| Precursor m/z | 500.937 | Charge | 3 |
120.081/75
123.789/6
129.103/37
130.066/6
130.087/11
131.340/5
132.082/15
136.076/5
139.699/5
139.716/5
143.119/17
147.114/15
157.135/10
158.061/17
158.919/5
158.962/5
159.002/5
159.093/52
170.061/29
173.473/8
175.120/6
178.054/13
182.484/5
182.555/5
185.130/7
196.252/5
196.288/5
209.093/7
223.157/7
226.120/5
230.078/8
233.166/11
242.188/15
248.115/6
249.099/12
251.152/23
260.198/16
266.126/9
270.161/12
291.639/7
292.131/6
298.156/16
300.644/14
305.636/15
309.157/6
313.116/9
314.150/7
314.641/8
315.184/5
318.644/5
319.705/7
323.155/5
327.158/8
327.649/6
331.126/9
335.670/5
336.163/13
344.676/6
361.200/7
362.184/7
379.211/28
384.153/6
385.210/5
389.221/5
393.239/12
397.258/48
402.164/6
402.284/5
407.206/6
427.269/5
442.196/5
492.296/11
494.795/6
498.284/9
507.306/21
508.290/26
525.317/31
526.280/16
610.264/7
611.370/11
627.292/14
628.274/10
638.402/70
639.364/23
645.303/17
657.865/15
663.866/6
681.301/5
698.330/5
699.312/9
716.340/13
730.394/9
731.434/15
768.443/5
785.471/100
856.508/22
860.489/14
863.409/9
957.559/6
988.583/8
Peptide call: WKDNTAFLQHLK
Conf.: very strong, 99%
Competing matches: -
Chemical formula: C70H105N19O18 | Monoisotopic mass: 1499.7885 Da | Matched intensity: 63% | Cleavages seen: 10 of 11 | Organism: Kuenenia stuttgartiensis
Fragment matches: 147.114 y1 | 260.198 y2 | 397.258 y3 | 525.317 y4 | 638.402 y5 | 319.705 y5 2+ | 785.471 y6 | 393.239 y6 2+ | 856.508 y7 | 957.559 y8 | 657.865 y11 2+ | 315.184 b2 | 645.303 b5 | 323.155 b5 2+ | 716.340 b6 | 863.409 b7 | 129.103 y1-H2O | 130.087 y1-NH3 | 242.188 y2-H2O | 507.306 y4-H2O | 508.290 y4-NH3 | 768.443 y6-NH3 | 298.156 b2-NH3 | 627.292 b5-H2O | 628.274 b5-NH3 | 314.150 b5-H2O 2+ | 314.641 b5-NH3 2+ | 698.330 b6-H2O | 699.312 b6-NH3 | 223.157 internal HL-CO | 230.078 internal DN | 251.152 internal HL | 266.126 internal QH | 313.116 internal DNT-H2O | 331.126 internal DNT | 379.211 internal LQH | 389.221 internal FLQ | 402.164 internal DNTA | 492.296 internal LQHL | 526.280 internal FLQH | 120.081 imm. F | 159.093 imm. W

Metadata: Sample: Candidatus Kuenenia stuttgartensis. Conditions of this sample: run type: fraction series; strain: CSTR1; material: cell extract; extract: size exclusion fraction F18 (0.5 mL); fraction: F18. Enzyme: trypsin. Instrument and fragmentation method: Orbitrap Fusion, HCD.